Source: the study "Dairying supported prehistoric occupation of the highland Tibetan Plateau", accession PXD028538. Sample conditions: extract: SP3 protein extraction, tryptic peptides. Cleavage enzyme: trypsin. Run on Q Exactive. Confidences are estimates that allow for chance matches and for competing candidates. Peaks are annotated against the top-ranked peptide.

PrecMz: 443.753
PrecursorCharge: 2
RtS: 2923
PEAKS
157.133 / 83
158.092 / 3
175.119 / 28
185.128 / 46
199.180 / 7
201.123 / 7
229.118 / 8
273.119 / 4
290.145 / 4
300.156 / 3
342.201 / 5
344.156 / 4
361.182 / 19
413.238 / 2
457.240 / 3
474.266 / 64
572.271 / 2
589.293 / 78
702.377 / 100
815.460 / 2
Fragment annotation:
| m/z | ion |
|---|---|
| 175.119 | y1 |
| 290.145 | y2 |
| 361.182 | y3 |
| 474.266 | y4 |
| 589.293 | y5 |
| 702.377 | y6 |
| 815.460 | y7 |
| 185.128 | b2 |
| 413.238 | b4 |
| 158.092 | y1-NH3 |
| 273.119 | y2-NH3 |
| 344.156 | y3-NH3 |
| 457.240 | y4-NH3 |
| 572.271 | y5-NH3 |
| 157.133 | a2 |
| 201.123 | LD-CO internal |
| 229.118 | LD internal |
| 300.156 | DLA internal |
| 342.201 | LLD internal |
Hits:
#1 ALLDLADR (prob. 0.99)
Chemical formula: C38H67N11O13
Bond coverage: 7 of 7
Neutral mass: 885.491 Da
Stretches of unproven order: none